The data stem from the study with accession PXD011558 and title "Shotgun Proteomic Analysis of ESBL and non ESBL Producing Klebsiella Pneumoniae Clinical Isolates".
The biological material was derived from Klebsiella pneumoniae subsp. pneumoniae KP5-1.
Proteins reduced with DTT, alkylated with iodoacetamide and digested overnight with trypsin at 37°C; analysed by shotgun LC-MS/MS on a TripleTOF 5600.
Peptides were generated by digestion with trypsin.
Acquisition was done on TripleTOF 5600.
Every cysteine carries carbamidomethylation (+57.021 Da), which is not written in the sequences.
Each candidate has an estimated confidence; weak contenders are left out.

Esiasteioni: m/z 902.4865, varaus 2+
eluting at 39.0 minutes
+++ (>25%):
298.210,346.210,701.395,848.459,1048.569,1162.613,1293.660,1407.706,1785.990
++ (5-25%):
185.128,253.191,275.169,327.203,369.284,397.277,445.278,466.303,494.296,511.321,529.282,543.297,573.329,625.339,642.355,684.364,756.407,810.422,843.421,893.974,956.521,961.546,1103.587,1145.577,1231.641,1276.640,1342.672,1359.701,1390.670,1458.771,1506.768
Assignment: IALVNMNSLFQQVAQK (high, 99%)
Mods: none
Theoretical neutral mass: 1802.9713 Da
Precursor error: -7.1 ppm
Intensity explained: 93%
Backbone bonds with an ion: 13 of 15
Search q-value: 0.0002
Neutral mass: 1802.958 Da
Peak labels: 275.17 [y(2)]; 346.21 [y(3)]; 445.28 [y(4)]; 573.33 [y(5)]; 701.40 [y(6)]; 848.46 [y(7)]; 961.55 [y(8)]; 1048.57 [y(9)]; 1162.61 [y(10)]; 1293.66 [y(11)]; 1407.71 [y(12)]; 1506.77 [y(13)]; 810.42 [y(14)^2+]; 185.13 [b(2)]; 298.21 [b(3)]; 397.28 [b(4)]; 511.32 [b(5)]; 642.36 [b(6)]; 756.41 [b(7)]; 843.42 [b(8)]; 956.52 [b(9)]; 1103.59 [b(10)]; 1231.64 [b(11)]; 1359.70 [b(12)]; 1458.77 [b(13)]; 684.36 [y(6)-17]; 1145.58 [y(10)-17]; 1276.64 [y(11)-17]; 1390.67 [y(12)-17]; 494.30 [b(5)-17]; 625.34 [b(6)-17]; 1342.67 [b(12)-17]; 369.28 [a(4)]; 893.97 [parent-17^2+]; 327.20 [LVN internal]